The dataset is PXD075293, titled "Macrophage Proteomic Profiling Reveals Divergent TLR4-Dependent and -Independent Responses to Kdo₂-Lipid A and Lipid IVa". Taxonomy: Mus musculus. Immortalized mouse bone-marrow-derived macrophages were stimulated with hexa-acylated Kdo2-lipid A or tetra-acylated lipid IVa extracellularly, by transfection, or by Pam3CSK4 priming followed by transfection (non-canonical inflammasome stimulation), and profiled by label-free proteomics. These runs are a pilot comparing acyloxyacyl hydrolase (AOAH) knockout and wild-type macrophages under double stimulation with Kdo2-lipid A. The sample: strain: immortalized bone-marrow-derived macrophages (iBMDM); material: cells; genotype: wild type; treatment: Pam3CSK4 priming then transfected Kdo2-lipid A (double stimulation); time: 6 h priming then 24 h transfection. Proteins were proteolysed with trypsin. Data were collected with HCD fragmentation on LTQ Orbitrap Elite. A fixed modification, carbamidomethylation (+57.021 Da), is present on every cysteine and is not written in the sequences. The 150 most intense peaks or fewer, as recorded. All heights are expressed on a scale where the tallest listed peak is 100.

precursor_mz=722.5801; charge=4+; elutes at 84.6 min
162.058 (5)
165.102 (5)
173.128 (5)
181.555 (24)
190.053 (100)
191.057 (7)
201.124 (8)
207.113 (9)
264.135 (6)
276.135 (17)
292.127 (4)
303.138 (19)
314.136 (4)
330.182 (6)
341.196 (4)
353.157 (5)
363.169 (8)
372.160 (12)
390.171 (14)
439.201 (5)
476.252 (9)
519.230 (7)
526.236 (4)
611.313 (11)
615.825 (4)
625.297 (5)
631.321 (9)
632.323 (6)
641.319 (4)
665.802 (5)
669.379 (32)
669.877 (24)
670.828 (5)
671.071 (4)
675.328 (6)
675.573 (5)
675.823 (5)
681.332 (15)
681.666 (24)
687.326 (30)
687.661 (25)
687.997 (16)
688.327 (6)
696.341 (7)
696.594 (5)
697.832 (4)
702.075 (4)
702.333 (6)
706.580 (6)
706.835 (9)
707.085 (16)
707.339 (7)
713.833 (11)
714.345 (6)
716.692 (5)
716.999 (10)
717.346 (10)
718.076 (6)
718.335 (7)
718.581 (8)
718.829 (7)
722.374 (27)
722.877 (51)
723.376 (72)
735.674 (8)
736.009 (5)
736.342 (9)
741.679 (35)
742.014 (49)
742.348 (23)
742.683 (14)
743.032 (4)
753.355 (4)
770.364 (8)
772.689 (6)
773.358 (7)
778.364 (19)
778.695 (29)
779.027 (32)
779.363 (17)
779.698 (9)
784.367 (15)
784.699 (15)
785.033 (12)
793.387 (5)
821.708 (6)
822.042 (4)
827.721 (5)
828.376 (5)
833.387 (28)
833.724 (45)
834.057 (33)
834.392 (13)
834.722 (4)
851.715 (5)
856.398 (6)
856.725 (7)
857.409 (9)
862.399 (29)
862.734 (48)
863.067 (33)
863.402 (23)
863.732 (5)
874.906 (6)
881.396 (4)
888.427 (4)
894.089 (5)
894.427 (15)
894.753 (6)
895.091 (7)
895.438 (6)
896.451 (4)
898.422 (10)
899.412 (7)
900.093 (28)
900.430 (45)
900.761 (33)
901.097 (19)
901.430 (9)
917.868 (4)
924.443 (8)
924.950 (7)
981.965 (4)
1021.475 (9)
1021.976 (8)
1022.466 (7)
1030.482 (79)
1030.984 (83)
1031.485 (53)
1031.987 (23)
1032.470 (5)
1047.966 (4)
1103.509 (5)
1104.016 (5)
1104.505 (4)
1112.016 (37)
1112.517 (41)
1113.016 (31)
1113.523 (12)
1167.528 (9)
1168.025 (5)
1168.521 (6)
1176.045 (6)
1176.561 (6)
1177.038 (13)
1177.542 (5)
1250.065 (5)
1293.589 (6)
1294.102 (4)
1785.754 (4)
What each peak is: 341.196 [y3+], 641.319 [y5+], 770.364 [y6+], 898.422 [y7+], 874.906 [y14++], 924.443 [y15++], 981.965 [y16++], 1030.482 [y17++], 687.326 [y17+++], 1112.016 [y18++], 741.679 [y18+++], 1176.045 [y19++], 784.367 [y19+++], 833.387 [y20+++], 625.297 [y20++++], 862.399 [y21+++], 900.093 [y22+++], 190.053 [b1+], 303.138 [b2+], 390.171 [b3+], 881.396 [y7-NH3+], 1021.475 [y17-H2O++], 1103.509 [y18-NH3++], 1167.528 [y19-NH3++], 372.160 [b3-H2O+], 519.230 [b4-H2O+], 162.058 [a1+], 706.580 [p-CH4SO++++], 718.076 [p-H2O++++], 718.335 [p-NH3++++], 173.128 [internal LS-CO], 201.124 [internal LS], 276.135 [internal FQ], 363.169 [internal SFQ], 439.201 [internal FQY], 476.252 [internal LSFQ], 526.236 [internal SFQY], 631.321 [internal PDVYR], 191.057 [b1+ iso1], 632.323 [internal PDVYR iso1], 687.661 [y17+++ iso1], 687.997 [y17+++ iso2], 688.327 [y17+++ iso3], 706.835 [p-CH4SO++++ iso1], 707.085 [p-CH4SO++++ iso2], 707.339 [p-CH4SO++++ iso3], 718.581 [p-NH3++++ iso1], 718.829 [p-NH3++++ iso2], 742.014 [y18+++ iso1], 742.348 [y18+++ iso2], 742.683 [y18+++ iso3], 784.699 [y19+++ iso1], 785.033 [y19+++ iso2], 833.724 [y20+++ iso1], 834.057 [y20+++ iso2], 834.392 [y20+++ iso3], 862.734 [y21+++ iso1], 863.067 [y21+++ iso2], 863.402 [y21+++ iso3], 900.430 [y22+++ iso1], 900.761 [y22+++ iso2], 901.097 [y22+++ iso3], 924.950 [y15++ iso1], 1021.976 [y17-H2O++ iso1], 1030.984 [y17++ iso1], 1031.485 [y17++ iso2], 1031.987 [y17++ iso3], 1104.016 [y18-NH3++ iso1], 1112.517 [y18++ iso1], 1113.016 [y18++ iso2], 1113.523 [y18++ iso3], 1168.025 [y19-NH3++ iso1], 1168.521 [y19-NH3++ iso2]
Proposed peptide: (ac)-M(ox)LSFQYPDVYRDETSVQEYHGHK
Chance of being right: 0.99
Also possible: none in contention
Elemental formula: C128H183N33O42S | Precursor mass error: -0.2 ppm | Backbone bonds with an ion: 13 of 22 | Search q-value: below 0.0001